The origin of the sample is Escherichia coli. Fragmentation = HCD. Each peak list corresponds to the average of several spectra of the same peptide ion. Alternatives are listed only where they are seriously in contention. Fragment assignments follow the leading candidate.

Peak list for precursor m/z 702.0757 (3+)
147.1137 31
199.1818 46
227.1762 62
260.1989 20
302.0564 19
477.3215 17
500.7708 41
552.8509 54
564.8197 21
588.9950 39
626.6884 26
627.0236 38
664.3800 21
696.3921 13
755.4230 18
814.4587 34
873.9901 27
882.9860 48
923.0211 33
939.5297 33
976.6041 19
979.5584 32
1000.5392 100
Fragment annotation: 147.1137 y1+, 260.1989 y2+, 1000.5392 y9+, 500.7708 y9++, 564.8197 y10++, 814.4587 y14++, 882.9860 y15++, 588.9950 y15+++, 939.5297 y16++, 626.6884 y16+++, 664.3800 y17+++, 227.1762 b2+, 477.3215 b4+, 976.6041 b8+, 552.8509 b9++, 923.0211 b16++, 979.5584 b17++, 873.9901 y15-H2O++, 199.1818 a2+, 627.0236 y16+++ isotope
Best candidate: ILIHKDQKKPEQGTEVLK (fairly confident, 90%)
Calculated monoisotopic mass: 2103.2052 Da
Intensity explained: 94%
Protein match: Phosphate-binding protein PstS (pstS, P0AG82)
Position in protein: 283-300
Taxon: Escherichia coli
Residues whose order the peaks leave open: K5-K8, P10-V16